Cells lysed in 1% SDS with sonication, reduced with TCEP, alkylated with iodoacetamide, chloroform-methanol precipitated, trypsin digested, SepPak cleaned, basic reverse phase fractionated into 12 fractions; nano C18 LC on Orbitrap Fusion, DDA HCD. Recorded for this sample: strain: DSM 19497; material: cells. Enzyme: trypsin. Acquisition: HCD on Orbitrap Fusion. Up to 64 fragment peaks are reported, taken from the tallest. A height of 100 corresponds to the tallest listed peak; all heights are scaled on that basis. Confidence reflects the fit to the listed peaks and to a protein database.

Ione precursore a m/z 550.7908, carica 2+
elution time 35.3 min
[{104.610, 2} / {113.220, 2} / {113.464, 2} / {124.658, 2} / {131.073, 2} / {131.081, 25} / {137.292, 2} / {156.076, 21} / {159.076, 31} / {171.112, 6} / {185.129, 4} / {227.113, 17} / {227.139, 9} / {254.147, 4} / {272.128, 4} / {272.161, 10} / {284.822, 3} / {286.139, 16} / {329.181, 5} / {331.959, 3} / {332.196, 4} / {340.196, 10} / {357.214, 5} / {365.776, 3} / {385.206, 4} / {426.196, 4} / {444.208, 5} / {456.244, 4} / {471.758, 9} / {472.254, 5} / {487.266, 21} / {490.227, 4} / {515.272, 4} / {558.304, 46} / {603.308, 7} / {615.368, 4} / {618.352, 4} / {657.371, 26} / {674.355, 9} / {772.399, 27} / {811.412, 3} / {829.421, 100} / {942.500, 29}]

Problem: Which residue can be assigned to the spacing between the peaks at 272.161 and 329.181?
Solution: The difference is 57.020, which corresponds to glycine (G), residue mass 57.021.

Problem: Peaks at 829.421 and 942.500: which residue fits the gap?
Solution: That is a gap of 113.079, so it matches leucine or isoleucine (L/I) (residue mass 113.084).

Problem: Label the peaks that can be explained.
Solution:
ion	m/z
y1 +H	156.076
y2 +A	227.113
y3 +L	340.196
y4 +F	487.266
y5 +A	558.304
y6 +V	657.371
y7 +D	772.399
y8 +G	829.421
y9 +L	942.500
y9 2+	471.758
b2 +SA	159.076
b3 +L	272.161
b4 +G	329.181
b5 +D	444.208
y8-H2O	811.412
b3-H2O	254.147
b5-H2O	426.196
a2	131.081
int. LG	171.112
int. AL	185.129
int. LGD	286.139
int. AFL	332.196
int. LGDV	385.206

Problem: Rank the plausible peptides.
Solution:
1. SALGDVAFLAH	near certain, 99%

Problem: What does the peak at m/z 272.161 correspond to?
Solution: The peak at m/z 272.161 is the ion b3, which here means the first 3 residues (SAL), charge 1+.

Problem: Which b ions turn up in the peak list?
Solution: b2, b3, b4 and b5.

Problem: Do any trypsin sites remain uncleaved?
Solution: Missed cleavages: none.